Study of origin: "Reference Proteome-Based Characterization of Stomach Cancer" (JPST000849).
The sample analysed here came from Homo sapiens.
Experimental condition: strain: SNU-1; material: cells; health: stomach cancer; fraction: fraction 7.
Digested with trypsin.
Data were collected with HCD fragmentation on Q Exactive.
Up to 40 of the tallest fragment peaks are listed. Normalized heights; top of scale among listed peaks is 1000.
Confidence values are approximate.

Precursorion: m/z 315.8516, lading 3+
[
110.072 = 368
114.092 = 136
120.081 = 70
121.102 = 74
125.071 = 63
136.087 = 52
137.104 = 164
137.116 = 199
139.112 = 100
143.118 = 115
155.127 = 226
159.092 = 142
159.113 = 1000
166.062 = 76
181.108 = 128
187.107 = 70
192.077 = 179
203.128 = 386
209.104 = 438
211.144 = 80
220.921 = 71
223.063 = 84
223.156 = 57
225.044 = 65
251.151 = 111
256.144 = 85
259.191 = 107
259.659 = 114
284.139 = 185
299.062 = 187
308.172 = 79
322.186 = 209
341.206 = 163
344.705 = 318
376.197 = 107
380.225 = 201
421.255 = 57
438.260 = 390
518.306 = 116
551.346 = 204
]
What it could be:
1. SVAHLPWK[Label:13C(6)15N(2)] [99%]
PTMs: a heavy SILAC label on K8; Share of listed intensity explained: 67%; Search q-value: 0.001; Protein match: Lipid scramblase CLPTM1L (CLPTM1L, Q96KA5); Protein positions: 460-467; Protein's organism: Homo sapiens; Measured neutral mass: 944.533 Da; Order taken from the database: S1-V2
What each peak is:
imm H: 110.072
y1-H2O: 137.116
y1: 155.127
imm W: 159.092
a2: 159.113
internal-AH-CO: 181.108
b2: 187.107
internal-AH: 209.104
internal-LP: 211.144
internal-HL-CO: 223.156
internal-HL: 251.151
internal-PW-CO: 256.144
internal-PW: 284.139
internal-VAH: 308.172
internal-AHL: 322.186
y2: 341.206
y5++: 344.705
y6++: 380.225
internal-VAHL: 421.255
y3: 438.260
y4: 551.346